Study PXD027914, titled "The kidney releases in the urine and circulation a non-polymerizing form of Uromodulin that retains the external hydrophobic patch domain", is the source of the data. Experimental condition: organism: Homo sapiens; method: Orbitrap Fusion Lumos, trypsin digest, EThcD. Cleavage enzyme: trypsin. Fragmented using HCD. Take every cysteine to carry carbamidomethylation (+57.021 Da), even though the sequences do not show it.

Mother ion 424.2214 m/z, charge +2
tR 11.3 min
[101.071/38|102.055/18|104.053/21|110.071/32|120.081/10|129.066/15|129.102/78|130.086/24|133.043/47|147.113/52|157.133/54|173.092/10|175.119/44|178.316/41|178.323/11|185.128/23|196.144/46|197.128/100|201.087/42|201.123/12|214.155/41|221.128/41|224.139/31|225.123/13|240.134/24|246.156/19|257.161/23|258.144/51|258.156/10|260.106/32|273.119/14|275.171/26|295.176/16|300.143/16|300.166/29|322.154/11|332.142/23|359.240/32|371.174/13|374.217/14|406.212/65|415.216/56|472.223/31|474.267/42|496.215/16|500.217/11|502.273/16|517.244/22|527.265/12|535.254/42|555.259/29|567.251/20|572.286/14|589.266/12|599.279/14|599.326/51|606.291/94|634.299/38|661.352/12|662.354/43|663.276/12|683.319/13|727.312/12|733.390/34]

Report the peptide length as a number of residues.
The peptide is 7 residues long.

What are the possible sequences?
QLAEMQK (almost certain)

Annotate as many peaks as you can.
101.071  a1
102.055  immonium E
104.053  immonium M
129.102  y1-H2O
130.086  y1-NH3
147.113  y1
214.155  a2
224.139  b2-H2O
225.123  b2-NH3
257.161  y2-H2O
258.144  y2-NH3
275.171  y2
295.176  b3-H2O
406.212  y3
415.216  precursor-H2O++
517.244  y4-H2O
535.254  y4
555.259  b5-H2O
589.266  y5-NH3
606.291  y5
683.319  b6-H2O
Apparently also in the isolation window: AGHTEAACDLAR, charge 3, m/z 424.53; its peaks: b2 129.066, y1 175.119, y2 246.156, y3 359.240, y4 474.267, b5 496.215, b6 567.251, y5 634.299